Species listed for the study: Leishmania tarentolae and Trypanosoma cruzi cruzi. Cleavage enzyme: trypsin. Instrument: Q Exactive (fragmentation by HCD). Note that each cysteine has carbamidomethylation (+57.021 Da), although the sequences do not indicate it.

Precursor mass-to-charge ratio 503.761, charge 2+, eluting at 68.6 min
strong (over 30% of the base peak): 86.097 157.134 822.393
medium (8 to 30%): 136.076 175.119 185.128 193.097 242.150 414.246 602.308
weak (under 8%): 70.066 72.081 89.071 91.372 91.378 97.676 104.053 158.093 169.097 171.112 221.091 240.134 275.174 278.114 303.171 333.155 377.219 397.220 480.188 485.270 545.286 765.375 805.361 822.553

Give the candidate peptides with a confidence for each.
AIGYGMPAAR, 0.99

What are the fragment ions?
175.119: y1
414.246: y4
545.286: y5
602.308: y6
765.375: y7
822.393: y8
185.128: b2
242.150: b3
158.093: y1-NH3
397.220: y4-NH3
805.361: y8-NH3
157.134: a2
169.097: internal PA
171.112: internal IG
193.097: internal GY-CO
221.091: internal GY
240.134: internal PAA
278.114: internal GYG
70.066: imm(P)
86.097: imm(L/I)
104.053: imm(M)
136.076: imm(Y)

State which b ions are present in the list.
b2 and b3.

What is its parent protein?
2-oxoisovalerate dehydrogenase subunit alpha (LtaPh_2116300, A0A640KG17, Leishmania tarentolae), residues 324 to 333.